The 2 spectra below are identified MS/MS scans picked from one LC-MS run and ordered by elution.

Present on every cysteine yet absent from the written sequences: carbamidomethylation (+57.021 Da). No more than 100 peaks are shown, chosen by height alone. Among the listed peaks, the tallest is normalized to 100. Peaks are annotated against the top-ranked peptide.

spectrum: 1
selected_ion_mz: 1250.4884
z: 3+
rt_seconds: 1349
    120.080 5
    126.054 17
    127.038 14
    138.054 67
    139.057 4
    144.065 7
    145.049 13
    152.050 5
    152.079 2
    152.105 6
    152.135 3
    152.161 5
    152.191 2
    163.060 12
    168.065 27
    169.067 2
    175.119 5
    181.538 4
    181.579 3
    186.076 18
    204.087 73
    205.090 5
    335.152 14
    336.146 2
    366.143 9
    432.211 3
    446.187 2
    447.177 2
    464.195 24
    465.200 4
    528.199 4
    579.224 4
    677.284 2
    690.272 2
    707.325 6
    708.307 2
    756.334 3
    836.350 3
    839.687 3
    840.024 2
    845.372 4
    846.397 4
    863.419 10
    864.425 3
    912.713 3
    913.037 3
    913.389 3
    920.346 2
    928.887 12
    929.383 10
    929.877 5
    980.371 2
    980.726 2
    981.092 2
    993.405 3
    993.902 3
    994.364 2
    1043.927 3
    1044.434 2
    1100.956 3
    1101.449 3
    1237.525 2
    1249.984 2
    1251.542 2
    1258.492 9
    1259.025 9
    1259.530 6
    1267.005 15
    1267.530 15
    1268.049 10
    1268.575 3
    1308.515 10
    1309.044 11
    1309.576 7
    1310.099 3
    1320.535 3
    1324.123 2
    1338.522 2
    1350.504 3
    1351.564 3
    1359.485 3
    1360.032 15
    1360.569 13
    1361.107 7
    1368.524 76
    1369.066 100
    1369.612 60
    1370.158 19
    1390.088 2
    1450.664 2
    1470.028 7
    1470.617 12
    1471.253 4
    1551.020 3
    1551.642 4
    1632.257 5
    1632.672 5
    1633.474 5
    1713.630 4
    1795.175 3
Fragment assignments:
| m/z | ion |
|---|---|
| 204.09 | HexNAc oxonium |
| 138.05 | HexNAc fragment oxonium |
| 168.07 | HexNAc-2H2O oxonium |
| 464.20 | y3 |
| 186.08 | HexNAc-H2O oxonium |
| 1267.01 | Y0^2 |
| 335.15 | y2 |
| 928.89 | y15^2 |
| 929.38 | y15^2+i |
| 863.42 | y6 |
| 366.14 | HexHexNAc oxonium |
| 144.07 | HexNAc fragment oxonium |
| 707.33 | y5 |
| 175.12 | y1 |
| 120.08 | immonium F |
| 205.09 | HexNAc oxonium+i |
| 929.88 | y15^2+2i |
| 579.22 | y4 |
| 528.20 | Hex2HexNAc oxonium |
| 139.06 | HexNAc fragment oxonium+i |
| 846.40 | y6-NH3 |
| 465.20 | y3+i |
| 864.43 | y6+i |
| 1101.45 | y18^2+i |
| 432.21 | y6^2 |
| 836.35 | y13^2 |
| 993.41 | y16^2 |
| 1100.96 | y18^2 |
| 993.90 | y16^2+i |
| 756.33 | y12^2 |
| 1043.93 | y17^2 |
| 912.71 | Y1^3 |
| 1044.43 | y17^2+i |
| 446.19 | y3-H2O |
| 169.07 | HexNAc-2H2O oxonium+i |
| 677.28 | b6 |
| 920.35 | y15-NH3^2 |
First choice: FAN[Glycan:HexNAc2Hex5]NTEGQCGTCTNDRKDECR - fairly high, 90%
Precursor mass error: +0.8 ppm
Protein: Mucin-5AC (MUC5AC, P98088)

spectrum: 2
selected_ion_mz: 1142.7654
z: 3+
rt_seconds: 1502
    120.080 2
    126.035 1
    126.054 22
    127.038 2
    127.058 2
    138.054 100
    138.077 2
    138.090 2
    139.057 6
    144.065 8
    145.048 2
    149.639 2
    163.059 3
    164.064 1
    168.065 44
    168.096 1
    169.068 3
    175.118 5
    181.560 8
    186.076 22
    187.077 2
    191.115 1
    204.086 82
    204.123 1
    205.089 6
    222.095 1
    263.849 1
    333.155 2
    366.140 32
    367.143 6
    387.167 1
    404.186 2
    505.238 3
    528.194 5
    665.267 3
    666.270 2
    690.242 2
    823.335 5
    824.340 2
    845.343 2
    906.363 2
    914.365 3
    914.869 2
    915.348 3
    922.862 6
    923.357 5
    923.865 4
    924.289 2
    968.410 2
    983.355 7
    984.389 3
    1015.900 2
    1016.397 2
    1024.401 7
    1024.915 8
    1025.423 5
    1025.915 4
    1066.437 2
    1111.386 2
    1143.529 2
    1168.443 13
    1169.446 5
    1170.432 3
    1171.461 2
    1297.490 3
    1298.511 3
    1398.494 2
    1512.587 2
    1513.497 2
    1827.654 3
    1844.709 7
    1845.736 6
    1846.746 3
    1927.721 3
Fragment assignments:
| m/z | ion |
|---|---|
| 138.05 | HexNAc fragment oxonium |
| 204.09 | HexNAc oxonium |
| 168.07 | HexNAc-2H2O oxonium |
| 366.14 | HexHexNAc oxonium |
| 186.08 | HexNAc-H2O oxonium |
| 1168.44 | y10 |
| 144.07 | HexNAc fragment oxonium |
| 1024.40 | Y1^2 |
| 1844.71 | Y0 |
| 983.36 | y8 |
| 139.06 | HexNAc fragment oxonium+i |
| 205.09 | HexNAc oxonium+i |
| 367.14 | HexHexNAc oxonium+i |
| 922.86 | Y0^2 |
| 175.12 | y1 |
| 528.19 | Hex2HexNAc oxonium |
| 923.36 | Y0^2+i |
| 1169.45 | y10+i |
| 823.34 | y7 |
| 923.87 | Y0^2+2i |
| 665.27 | y5 |
| 1297.49 | y11 |
| 169.07 | HexNAc-2H2O oxonium+i |
| 505.24 | y4 |
| 1512.59 | y13 |
| 824.34 | y7+i |
| 404.19 | y3 |
| 120.08 | immonium F |
| 187.08 | HexNAc-H2O oxonium+i |
| 666.27 | y5+i |
| 845.34 | b8-NH3 |
| 333.16 | b3 |
| 387.17 | y3-NH3 |
| 191.12 | a2 |
First choice: FAN[Glycan:HexNAc3Hex6]NTEGQCGTCTNDR - fairly high, 90%
Precursor mass error: -0.6 ppm
Protein: Mucin-5AC (MUC5AC, P98088)

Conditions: Sample source (organism): Homo sapiens. Proteolysis was carried out with trypsin. Measured on Orbitrap Eclipse (HCD).